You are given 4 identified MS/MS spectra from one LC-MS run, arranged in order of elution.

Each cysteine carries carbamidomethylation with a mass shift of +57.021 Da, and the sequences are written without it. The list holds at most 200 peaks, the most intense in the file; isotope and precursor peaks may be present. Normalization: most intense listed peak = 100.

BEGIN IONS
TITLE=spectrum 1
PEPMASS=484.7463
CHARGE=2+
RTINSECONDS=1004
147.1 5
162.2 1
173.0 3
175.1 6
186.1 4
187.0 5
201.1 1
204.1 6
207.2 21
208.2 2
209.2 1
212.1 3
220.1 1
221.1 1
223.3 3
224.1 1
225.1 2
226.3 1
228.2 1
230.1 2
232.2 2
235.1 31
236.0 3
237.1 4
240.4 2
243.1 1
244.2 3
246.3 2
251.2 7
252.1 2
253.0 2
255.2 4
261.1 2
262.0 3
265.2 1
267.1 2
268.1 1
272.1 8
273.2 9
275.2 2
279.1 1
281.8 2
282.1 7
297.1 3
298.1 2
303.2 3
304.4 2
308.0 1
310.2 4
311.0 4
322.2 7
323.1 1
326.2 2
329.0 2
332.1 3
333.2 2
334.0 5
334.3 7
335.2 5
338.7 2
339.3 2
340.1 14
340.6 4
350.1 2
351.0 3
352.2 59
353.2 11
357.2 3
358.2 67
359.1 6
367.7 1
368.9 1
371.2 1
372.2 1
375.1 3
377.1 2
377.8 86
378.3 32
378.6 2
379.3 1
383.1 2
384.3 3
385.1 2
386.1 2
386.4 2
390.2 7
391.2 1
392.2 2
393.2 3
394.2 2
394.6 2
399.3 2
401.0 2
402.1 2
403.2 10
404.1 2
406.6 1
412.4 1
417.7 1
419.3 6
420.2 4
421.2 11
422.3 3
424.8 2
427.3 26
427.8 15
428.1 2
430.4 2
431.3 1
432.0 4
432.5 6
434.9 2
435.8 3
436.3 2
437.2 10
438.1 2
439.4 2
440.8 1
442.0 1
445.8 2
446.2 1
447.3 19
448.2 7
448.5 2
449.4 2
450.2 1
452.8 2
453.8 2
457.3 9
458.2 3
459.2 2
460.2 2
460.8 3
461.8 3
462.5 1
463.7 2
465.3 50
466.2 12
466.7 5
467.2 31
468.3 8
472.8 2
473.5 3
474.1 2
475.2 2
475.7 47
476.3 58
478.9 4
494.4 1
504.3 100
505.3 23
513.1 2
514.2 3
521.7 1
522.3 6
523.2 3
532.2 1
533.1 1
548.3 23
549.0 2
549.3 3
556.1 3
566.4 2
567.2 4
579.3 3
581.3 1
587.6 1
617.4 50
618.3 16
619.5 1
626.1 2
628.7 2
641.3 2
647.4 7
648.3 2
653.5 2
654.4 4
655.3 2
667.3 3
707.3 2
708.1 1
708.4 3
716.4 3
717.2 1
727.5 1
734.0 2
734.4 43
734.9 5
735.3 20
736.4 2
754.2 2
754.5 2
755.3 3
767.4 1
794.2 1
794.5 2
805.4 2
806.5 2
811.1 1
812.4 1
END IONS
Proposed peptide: DVHLGGSGAR
Probability: 99%
Molecular formula: C39H65N15O14
Assigned peaks: y1 = 175.1; y3 = 303.2; b3 = 352.2; b3 isotope = 353.2; y8^2 = 377.8; y4 = 390.2; y4 isotope = 391.2; y9^2 = 427.3; y5 or b4-H2O = 447.3; b4 = 465.3; b4 isotope = 466.2; precursor-H2O^2 = 475.7; y6 = 504.3; y6 isotope = 505.3; b5 = 522.3; b5 isotope = 523.2; b6 = 579.3; y7 = 617.4; y7 isotope = 618.3; y8 = 754.5; b9 = 794.5

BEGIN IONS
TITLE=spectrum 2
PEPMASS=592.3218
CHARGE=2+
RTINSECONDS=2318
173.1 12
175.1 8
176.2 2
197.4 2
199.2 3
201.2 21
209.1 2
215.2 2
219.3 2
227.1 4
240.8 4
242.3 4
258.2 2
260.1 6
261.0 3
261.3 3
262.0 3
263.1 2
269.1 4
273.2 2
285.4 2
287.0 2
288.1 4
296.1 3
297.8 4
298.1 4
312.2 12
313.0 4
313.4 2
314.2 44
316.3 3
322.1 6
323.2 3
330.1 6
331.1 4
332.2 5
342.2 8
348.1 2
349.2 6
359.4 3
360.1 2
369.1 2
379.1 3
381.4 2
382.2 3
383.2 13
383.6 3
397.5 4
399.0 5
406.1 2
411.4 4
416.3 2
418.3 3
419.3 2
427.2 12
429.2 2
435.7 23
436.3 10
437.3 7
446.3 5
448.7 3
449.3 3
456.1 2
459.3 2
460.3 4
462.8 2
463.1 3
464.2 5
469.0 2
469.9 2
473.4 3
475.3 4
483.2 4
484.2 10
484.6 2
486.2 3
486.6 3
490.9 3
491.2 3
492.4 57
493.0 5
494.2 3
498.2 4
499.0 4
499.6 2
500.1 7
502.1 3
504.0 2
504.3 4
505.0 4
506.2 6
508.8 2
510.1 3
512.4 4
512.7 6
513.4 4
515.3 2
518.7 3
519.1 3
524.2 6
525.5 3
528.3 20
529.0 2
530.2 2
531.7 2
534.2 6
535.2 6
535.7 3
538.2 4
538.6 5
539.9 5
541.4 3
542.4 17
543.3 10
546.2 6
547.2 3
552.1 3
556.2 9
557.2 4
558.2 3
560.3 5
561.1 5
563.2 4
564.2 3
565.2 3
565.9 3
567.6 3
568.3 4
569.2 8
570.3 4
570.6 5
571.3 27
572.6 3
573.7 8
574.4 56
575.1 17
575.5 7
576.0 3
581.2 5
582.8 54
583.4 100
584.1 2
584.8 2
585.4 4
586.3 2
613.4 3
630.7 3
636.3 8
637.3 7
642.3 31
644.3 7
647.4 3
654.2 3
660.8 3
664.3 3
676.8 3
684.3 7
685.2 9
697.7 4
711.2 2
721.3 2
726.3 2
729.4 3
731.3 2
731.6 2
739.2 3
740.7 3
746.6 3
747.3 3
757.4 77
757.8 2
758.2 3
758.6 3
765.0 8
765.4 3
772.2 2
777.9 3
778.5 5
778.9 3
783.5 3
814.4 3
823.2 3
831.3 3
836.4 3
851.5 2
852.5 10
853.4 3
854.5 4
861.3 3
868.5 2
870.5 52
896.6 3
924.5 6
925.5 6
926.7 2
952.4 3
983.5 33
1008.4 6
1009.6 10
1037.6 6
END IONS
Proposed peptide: TVLIDASTAHR
Probability: 99%
Molecular formula: C50H86N16O17
Assigned peaks: a2 = 173.1; y1 = 175.1; b2 = 201.2; y2 = 312.2; b3 = 314.2; y3 = 383.2; b4 = 427.2; y8^2 = 435.7; y4 = 484.2; y9^2 = 492.4; b5 = 542.4; y5 = 571.3; precursor-H2O^2 = 583.4; b6 = 613.4; y6 = 642.3; y7 = 757.4; y8-H2O = 852.5; y8 = 870.5; y9 = 983.5; b10 = 1009.6

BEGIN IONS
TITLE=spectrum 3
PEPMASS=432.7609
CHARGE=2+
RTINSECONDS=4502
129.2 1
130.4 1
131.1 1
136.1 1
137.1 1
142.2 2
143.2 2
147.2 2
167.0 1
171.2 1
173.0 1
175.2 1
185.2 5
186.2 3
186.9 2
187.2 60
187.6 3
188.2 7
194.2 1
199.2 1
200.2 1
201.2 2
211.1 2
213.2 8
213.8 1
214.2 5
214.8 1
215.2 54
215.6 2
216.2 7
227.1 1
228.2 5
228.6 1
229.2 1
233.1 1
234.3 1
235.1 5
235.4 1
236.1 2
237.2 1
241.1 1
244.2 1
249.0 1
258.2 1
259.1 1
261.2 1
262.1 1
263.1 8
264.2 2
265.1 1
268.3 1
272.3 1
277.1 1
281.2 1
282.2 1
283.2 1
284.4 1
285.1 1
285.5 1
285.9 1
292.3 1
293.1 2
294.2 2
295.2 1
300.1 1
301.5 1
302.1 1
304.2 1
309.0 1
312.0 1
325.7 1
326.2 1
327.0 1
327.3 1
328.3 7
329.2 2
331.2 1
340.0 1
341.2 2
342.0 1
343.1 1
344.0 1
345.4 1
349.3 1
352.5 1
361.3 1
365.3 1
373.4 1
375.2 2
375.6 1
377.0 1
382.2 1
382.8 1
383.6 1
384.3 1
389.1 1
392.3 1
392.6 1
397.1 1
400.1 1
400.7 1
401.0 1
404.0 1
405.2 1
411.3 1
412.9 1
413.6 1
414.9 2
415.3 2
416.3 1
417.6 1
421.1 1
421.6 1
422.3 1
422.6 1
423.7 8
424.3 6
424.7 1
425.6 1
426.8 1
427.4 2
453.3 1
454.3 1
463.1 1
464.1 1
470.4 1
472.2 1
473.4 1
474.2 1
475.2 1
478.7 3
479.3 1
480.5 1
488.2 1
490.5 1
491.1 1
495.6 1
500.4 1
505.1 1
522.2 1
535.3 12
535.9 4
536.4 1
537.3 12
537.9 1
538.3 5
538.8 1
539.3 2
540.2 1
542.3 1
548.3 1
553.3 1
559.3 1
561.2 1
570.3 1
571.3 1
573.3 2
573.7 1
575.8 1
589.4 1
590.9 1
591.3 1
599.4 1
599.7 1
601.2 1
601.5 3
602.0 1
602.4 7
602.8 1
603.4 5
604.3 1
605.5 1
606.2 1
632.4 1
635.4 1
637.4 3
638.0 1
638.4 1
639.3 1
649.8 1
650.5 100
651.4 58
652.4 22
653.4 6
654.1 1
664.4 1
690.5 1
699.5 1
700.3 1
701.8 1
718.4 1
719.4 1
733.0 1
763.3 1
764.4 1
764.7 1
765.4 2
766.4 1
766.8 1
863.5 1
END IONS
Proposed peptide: TLLTAAFK
Probability: 90%
Molecular formula: C41H69N9O11
Assigned peaks: a2 = 187.2; b2 = 215.2; b3 = 328.3; precursor-H2O^2 = 423.7; y5 = 537.3; y6 = 650.5

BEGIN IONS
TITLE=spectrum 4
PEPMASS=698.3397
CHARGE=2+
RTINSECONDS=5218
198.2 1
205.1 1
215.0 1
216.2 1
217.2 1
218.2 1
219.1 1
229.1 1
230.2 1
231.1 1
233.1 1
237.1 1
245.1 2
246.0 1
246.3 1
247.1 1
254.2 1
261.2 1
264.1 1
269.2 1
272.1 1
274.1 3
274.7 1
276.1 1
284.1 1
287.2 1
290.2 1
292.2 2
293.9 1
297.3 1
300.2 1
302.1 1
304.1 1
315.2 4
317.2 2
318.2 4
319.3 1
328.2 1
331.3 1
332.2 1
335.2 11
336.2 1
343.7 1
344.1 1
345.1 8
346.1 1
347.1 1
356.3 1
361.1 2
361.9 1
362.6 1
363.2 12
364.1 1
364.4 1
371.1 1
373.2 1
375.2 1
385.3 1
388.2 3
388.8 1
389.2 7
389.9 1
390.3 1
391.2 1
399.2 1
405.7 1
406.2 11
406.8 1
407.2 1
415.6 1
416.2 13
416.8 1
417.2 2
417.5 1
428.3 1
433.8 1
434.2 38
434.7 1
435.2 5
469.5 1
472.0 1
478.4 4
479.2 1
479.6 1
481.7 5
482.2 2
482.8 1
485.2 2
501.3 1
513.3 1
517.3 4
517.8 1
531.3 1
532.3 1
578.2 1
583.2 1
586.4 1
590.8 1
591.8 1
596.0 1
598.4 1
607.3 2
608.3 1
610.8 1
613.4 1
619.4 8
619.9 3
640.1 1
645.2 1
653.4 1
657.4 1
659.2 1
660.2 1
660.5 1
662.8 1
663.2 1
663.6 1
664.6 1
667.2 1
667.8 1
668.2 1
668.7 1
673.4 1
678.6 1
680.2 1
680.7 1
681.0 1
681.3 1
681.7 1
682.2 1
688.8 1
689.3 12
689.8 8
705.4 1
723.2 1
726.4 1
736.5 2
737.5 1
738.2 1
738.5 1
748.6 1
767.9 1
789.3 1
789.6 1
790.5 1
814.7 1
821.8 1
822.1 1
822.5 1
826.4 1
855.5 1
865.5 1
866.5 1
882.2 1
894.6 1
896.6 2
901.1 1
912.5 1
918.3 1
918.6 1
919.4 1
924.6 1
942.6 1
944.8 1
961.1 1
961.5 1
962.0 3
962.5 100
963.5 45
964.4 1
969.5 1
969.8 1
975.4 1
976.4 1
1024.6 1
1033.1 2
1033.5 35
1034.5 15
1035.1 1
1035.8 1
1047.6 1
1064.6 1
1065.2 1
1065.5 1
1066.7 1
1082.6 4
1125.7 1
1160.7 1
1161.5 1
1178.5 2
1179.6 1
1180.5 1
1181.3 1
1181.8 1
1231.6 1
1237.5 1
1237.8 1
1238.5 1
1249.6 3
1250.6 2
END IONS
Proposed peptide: ASGFAPEEEFLAK
Probability: 99%
Molecular formula: C64H94N14O21
Assigned peaks: a4 = 335.2; b4-H2O = 345.1; b4 = 363.2; b4 isotope = 364.1; a5 = 406.2; b5-H2O = 416.2; b5 = 434.2; y4 = 478.4; y4 isotope = 479.2; y8^2 = 481.7; y9^2 = 517.3; y11^2 = 619.4; precursor-H2O^2 = 689.3; y8 = 962.5; y8 isotope = 963.5; y9 = 1033.5; y9 isotope = 1034.5; b11 = 1178.5; b11 isotope = 1179.6; b12 = 1249.6; b12 isotope = 1250.6

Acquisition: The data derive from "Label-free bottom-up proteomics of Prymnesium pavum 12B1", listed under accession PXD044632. organism=Prymnesium parvum. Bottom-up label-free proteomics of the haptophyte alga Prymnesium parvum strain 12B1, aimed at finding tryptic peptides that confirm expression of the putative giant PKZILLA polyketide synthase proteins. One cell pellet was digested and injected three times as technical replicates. Sample details: strain: 12B1; material: lyophilized cell pellet; extract: tryptic peptides (urea/SDS lysate). Enzymatic digestion was performed using trypsin. Instrument used: Orbitrap Fusion. Fragmentation used: CID. Fragments were measured at unit resolution, so match them within 0.5 m/z.